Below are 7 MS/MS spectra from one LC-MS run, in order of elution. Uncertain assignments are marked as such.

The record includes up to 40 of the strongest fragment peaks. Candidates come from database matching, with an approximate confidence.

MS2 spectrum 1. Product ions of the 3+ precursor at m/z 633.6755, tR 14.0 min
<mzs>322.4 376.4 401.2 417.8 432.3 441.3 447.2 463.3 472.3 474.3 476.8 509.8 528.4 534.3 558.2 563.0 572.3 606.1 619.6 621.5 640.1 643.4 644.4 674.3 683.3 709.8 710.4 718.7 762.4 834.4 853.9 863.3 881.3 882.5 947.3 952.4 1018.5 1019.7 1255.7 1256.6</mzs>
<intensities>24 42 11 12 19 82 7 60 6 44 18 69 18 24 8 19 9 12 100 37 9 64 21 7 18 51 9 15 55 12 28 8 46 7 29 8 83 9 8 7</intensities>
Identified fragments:
* 376.4 = y1 +K(tmt)
* 463.3 = y2 +S
* 534.3 = y3 +A
* 621.5 = y4 +S
* 881.3 = y6 +PY
* 441.3 = y6^2
* 952.4 = y7 +A
* 476.8 = y7^2
* 834.4 = b5
* 417.8 = b5^2
* 947.3 = b6 +I
* 474.3 = b6^2
* 1018.5 = b7 +A
* 509.8 = b7^2
* 558.2 = b8^2 +P
* 640.1 = b9^2 +Y
* 683.3 = b10^2 +S
* 718.7 = b11^2 +A
* 762.4 = b12^2 +S
* 432.3 = y6-H2O^2
* 572.3 = b3-H2O
* 674.3 = b10-H2O^2
* 709.8 = b11-H2O^2
* 882.5 = y6 13C
* 1019.7 = b7 13C
Best candidate: (tmt)-MTQPM(ox)IAPYSASK(tmt) (favoured); or (tmt)-M(ox)TQPMIAPYSASK(tmt) (outside chance)

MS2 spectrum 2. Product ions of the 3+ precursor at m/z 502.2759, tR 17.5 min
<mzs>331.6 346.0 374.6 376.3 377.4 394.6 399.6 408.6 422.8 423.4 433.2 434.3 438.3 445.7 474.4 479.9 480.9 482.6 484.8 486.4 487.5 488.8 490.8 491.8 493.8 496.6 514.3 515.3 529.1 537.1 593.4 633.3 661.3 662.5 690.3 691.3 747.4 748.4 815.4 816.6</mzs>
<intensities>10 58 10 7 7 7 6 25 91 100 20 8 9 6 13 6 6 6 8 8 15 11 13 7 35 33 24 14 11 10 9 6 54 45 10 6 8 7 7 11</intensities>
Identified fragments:
* 376.3 = y1 +K(tmt)
* 433.2 = y2 +G
* 593.4 = y3 +C(cam)
* 690.3 = y4 +P
* 346.0 = y4^2
* 747.4 = y5 +G
* 374.6 = y5^2
* 422.8 = y6^2 +P
* 514.3 = b2 +(tmt)-FH
* 661.3 = b3 +F
* 815.4 = b5 +PG
* 408.6 = b5^2
* 537.1 = b7^2 +PC(cam)
* 633.3 = a3
* 434.3 = y2 13C
Best candidate: (tmt)-FHFPGPC(cam)GK(tmt) (secure)

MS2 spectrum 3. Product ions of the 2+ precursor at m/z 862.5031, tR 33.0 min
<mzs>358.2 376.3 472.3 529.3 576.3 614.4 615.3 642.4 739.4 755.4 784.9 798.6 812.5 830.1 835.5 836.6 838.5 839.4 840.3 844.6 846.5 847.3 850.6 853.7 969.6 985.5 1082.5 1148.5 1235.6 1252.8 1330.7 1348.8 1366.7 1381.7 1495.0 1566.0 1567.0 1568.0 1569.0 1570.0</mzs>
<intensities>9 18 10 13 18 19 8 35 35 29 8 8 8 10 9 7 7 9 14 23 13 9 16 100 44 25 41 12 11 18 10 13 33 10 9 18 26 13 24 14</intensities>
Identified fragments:
* 376.3 = y1 +K(tmt)
* 576.3 = y3 +SL
* 739.4 = y4 +Y
* 969.6 = y6 +TE
* 1082.5 = y7 +I
* 1252.8 = y9 +GI
* 1366.7 = y10 +N
* 358.2 = b1 +(tmt)-Q
* 472.3 = b2 +N
* 529.3 = b3 +G
* 642.4 = b4 +I
* 755.4 = b5 +I
* 985.5 = b7 +TE
* 1148.5 = b8 +Y
* 1235.6 = b9 +S
* 838.5 = b6-H2O
* 839.4 = b6-NH3
* 1330.7 = b10-H2O
* 614.4 = a4
* 1348.8 = b10 or y10-H2O
* 853.7 = p-H2O^2
Best candidate: (tmt)-QNGIITEYSLK(tmt) (secure)

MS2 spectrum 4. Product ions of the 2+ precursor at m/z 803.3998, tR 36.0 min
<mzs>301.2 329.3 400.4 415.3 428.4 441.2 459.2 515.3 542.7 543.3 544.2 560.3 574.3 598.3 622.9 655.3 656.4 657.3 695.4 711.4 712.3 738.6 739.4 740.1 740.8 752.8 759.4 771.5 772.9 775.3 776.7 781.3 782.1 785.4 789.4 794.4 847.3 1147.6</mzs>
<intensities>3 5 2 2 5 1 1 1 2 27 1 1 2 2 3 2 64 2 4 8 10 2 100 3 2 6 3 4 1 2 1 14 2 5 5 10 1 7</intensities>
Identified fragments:
* 789.4 = b5
* 771.5 = b5-H2O
* 794.4 = p-H2O^2
Best candidate: (tmt)-ELSTEQSDQPSR (uncertain)

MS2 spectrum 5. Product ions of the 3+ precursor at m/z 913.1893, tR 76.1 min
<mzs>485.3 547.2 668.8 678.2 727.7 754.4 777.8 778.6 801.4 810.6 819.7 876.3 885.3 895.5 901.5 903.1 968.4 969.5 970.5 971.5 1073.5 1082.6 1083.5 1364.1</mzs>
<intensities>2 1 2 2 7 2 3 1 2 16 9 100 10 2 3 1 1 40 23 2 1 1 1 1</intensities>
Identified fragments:
* 969.5 = y7
* 678.2 = b11^2
* 777.8 = b13^2 +VT
* 885.3 = b15^2 +TI
* 819.7 = b14-H2O^2
* 876.3 = b15-H2O^2
* 970.5 = y7 13C
Best candidate: (tmt)-NGESQPLVQTAVTTIPAPTNLK(tmt) (uncertain)

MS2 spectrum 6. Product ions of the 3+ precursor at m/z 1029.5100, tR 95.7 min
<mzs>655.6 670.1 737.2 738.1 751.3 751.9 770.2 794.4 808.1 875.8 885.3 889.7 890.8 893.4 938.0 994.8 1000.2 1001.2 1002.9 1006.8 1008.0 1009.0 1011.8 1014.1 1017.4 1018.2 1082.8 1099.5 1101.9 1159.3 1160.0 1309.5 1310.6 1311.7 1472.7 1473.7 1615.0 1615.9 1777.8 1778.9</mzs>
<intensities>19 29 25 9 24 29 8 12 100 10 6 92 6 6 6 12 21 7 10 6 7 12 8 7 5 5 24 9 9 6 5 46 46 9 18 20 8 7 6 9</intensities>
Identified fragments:
* 770.2 = y6
* 885.3 = y7 +D
* 1000.2 = y8 +D
* 1099.5 = y9 +V
* 1309.5 = y11 +PI
* 655.6 = y11^2
* 1472.7 = y12 +Y
* 737.2 = y12^2
* 794.4 = b6
* 893.4 = b7 +V
* 670.1 = b11^2
* 751.9 = b12^2 +Y
* 1615.0 = b13 +I
* 808.1 = b13^2
* 1777.8 = b14 +Y
* 889.7 = b14^2
* 938.0 = b15^2 +P
* 994.8 = b16^2 +I
* 1101.9 = b18^2 +VD
* 1159.3 = b19^2 +D
* 1310.6 = a11
* 1001.2 = y8 13C
* 1615.9 = b13 13C
Best candidate: (tmt)-HGGLSLVQTTDYIYPIVDDPYM(ox)MGR (uncertain); or (tmt)-HGGLSLVQTTDYIYPIVDDPYMM(ox)GR (uncertain)

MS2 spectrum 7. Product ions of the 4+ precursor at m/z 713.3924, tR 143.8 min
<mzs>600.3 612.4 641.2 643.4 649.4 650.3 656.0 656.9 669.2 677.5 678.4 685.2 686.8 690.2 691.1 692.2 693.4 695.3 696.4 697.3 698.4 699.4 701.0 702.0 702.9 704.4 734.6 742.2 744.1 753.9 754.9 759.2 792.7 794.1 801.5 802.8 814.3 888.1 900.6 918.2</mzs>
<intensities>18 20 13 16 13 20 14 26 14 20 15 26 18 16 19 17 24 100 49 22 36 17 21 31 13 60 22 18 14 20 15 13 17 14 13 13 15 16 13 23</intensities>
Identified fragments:
* 918.2 = y17^2
* 650.3 = y5 or b4
Best candidate: (tmt)-VGYTPGVLTDATAELAVSLLLTTC(cam)R (uncertain)

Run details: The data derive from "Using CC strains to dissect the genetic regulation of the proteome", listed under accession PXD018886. Organism of origin: Mus musculus. Liver proteomes from male and female mice of 58 Collaborative Cross inbred strains were profiled to study genetic and sex regulation of protein abundance and map protein QTLs. Samples were multiplexed in twelve TMT11plex sets with a pooled reference channel, each fractionated before LC-MS/MS. Experimental condition: material: liver; strain: Collaborative Cross inbred strains (mixed); mixed: 10 Collaborative Cross mice of both sexes plus pooled reference channel. For digestion, trypsin was used. Mass spectrometer Orbitrap Fusion Lumos, fragmentation CID. Fragments were measured at unit resolution, so match them within 0.5 m/z.